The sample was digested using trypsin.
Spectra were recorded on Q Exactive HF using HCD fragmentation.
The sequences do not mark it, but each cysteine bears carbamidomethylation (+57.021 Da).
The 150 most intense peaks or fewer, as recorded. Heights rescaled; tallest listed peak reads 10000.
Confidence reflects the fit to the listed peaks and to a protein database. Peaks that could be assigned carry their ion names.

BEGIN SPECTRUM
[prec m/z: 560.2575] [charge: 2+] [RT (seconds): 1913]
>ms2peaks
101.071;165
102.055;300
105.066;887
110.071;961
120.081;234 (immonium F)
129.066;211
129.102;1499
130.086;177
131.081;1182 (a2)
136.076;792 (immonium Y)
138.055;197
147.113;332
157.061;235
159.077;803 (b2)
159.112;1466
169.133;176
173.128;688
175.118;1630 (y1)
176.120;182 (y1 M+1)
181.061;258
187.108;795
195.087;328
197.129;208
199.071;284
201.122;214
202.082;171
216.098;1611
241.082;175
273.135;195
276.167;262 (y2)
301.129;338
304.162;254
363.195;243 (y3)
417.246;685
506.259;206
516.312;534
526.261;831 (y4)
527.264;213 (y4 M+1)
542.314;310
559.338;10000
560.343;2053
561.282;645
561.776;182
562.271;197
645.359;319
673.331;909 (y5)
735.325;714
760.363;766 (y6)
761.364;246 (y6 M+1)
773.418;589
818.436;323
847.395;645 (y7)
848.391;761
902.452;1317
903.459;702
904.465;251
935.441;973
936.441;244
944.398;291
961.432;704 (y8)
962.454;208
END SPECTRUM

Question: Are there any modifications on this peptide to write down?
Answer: Nope.

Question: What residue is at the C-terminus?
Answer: R, arginine.

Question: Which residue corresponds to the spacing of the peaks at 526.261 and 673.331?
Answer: Observed 147.070, residue mass 147.068, matched to phenylalanine (F).

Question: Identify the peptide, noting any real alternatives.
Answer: SANSSFYSTR, probability 99%

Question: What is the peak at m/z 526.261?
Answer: That's y4 at m/z 526.261, in other words the last 4 residues (YSTR), charge 1+.

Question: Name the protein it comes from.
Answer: Nuclear mitotic apparatus protein 1 (NUMA1, Q14980), residues 1830 to 1839.